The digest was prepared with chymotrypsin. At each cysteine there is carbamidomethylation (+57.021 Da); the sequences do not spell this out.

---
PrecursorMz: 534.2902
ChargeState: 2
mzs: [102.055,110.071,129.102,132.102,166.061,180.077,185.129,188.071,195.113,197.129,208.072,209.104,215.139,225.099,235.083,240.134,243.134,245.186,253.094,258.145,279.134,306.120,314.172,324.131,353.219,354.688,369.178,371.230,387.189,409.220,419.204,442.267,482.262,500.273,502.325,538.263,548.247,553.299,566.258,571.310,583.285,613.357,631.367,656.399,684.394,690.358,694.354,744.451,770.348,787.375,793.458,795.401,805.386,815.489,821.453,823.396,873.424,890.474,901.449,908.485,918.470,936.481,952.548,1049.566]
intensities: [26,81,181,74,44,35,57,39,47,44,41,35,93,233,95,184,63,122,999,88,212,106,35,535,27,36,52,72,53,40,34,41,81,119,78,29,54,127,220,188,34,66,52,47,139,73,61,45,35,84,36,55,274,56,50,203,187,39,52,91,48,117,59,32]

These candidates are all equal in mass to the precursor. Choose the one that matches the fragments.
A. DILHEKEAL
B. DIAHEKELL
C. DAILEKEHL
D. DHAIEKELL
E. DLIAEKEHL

D fits best. Matched fragment ions of the b and y series: 4 for A, 9 for B, 3 for C, 13 for D and 3 for E.

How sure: 0.99
Marked peaks:
132.102: y1
245.186: y2
502.325: y4
631.367: y5
744.451: y6
815.489: y7
952.548: y8
253.094: b2
324.131: b3
566.258: b5
694.354: b6
823.396: b7
936.481: b8
613.357: y5-H2O
235.083: b2-H2O
306.120: b3-H2O
419.204: b4-H2O
548.247: b5-H2O
805.386: b7-H2O
918.470: b8-H2O
225.099: a2
538.263: a5
795.401: a7
908.485: a8
185.129: int. AI
209.104: int. HA
215.139: int. IE-CO
240.134: int. EK-H2O
243.134: int. IE
258.145: int. EK
314.172: int. AIE
353.219: int. IEK-H2O
369.178: int. EKE-H2O
371.230: int. IEK
387.189: int. EKE
442.267: int. AIEK
500.273: int. IEKE
102.055: imm. E
110.071: imm. H